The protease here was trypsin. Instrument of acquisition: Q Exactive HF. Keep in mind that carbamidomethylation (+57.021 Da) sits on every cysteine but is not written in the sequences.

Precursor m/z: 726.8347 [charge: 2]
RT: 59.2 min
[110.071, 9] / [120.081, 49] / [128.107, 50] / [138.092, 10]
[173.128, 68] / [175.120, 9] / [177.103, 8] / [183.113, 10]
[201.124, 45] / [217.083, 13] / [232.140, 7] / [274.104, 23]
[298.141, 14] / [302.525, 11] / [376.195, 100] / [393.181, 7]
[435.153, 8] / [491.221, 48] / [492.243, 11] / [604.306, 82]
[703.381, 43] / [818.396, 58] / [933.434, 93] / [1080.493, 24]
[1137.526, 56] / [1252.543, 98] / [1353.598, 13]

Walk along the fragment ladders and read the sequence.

Converting the precursor at m/z 726.8347 (2+) to neutral mass gives 1451.655 Da.

The y ions, taken from the C-terminus, build up from water plus a proton (19.018):
y1 175.120: +156.102 = R
y2 232.140: +57.020 = G
y4 376.195: +144.055 = a gap that fits G + S (order open)
y5 491.221: +115.026 = D
y6 604.306: +113.085 = L/I
y7 703.381: +99.075 = V
y8 818.396: +115.015 = D
y9 933.434: +115.038 = D
y10 1080.493: +147.059 = F
y11 1137.526: +57.033 = G
y12 1252.543: +115.017 = D
y13 1353.598: +101.055 = T
Last y -> MH+ (whole peptide): 99.06 = V

Sequence with mass gaps: VTDGFDDVLD{144.055}GR. L stands for leucine or isoleucine, which have the same mass.

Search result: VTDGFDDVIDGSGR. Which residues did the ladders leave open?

The gap of 144.055 is GS, calculated 144.053.
Total: 1451.653 Da calculated, 1451.655 Da from the precursor.

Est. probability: 99%
Fragment matches: 120.081 is Imm-F, 173.128 is a2, 175.120 is y1, 183.113 is b2-H2O, 201.124 is b2, 217.083 is TD internal, 232.140 is y2, 274.104 is TDG internal, 298.141 is b3-H2O, 376.195 is y4, 435.153 is DGFD internal, 491.221 is y5, 604.306 is y6, 703.381 is y7, 818.396 is y8, 933.434 is y9, 1080.493 is y10, 1137.526 is y11, 1252.543 is y12, 1353.598 is y13